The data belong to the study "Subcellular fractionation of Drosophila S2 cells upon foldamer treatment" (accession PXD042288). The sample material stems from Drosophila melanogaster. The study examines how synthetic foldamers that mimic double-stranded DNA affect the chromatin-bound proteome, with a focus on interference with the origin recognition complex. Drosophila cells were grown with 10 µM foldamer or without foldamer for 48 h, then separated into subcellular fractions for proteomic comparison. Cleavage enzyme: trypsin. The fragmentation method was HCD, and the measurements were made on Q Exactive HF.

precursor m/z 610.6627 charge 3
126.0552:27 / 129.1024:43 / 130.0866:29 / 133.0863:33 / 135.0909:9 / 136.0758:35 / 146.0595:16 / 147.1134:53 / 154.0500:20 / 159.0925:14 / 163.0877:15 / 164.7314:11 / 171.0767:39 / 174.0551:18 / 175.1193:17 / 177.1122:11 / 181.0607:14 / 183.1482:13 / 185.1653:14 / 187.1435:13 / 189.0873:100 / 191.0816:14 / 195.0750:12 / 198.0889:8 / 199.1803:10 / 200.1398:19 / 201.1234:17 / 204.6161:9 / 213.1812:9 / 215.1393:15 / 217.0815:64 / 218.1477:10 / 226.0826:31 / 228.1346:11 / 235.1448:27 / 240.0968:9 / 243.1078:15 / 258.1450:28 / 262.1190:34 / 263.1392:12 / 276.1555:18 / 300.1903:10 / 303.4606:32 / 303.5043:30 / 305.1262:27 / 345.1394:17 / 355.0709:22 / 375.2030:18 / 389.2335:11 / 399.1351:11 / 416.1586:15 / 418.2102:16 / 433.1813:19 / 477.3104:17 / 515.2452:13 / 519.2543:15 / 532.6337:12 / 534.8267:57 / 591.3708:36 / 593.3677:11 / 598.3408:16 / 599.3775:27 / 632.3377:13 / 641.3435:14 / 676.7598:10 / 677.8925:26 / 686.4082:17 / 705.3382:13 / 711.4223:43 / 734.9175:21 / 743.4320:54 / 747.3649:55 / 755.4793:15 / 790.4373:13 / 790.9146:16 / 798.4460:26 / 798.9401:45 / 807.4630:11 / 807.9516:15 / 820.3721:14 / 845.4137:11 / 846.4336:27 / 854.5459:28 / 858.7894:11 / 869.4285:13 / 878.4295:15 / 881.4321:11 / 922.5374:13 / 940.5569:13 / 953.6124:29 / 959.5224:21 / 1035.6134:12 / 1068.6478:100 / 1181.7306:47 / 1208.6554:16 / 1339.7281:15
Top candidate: SEQNW(kyn)IDVVRPIIEK
Match confidence: 90%
PTMs: oxidation to kynurenine on W5
Formula: C81H132N22O26
Cleavages seen: 12 of 14
From protein: Ubiquitin carboxyl-terminal hydrolase (Uch-L5, Q9XZ61)
Protein's organism: Drosophila melanogaster
Fragment annotation: y1-H2O = 129.1024, y1-NH3 = 130.0866, y1 = 147.1134, imm. W = 159.0925, a2 = 189.0873, b2 = 217.0815, int. QN = 243.1078, y2-H2O = 258.1450, y2 = 276.1555, y5^2 = 300.1903, int. NW(kyn) = 305.1262, b3 = 345.1394, y3 = 389.2335, int. NW(kyn)I = 418.2102, int. QNW(kyn) = 433.1813, y8^2 = 477.3104, y9^2 = 534.8267, y10^2 = 591.3708, y5 = 599.3775, y11-NH3^2 = 677.8925, y11^2 = 686.4082, y12-NH3^2 = 734.9175, y12^2 = 743.4320, y6 = 755.4793, y13-H2O^2 = 798.4460, y13-NH3^2 = 798.9401, y13^2 = 807.4630, y7 = 854.5459, y8 = 953.6124, y9 = 1068.6478, y10 = 1181.7306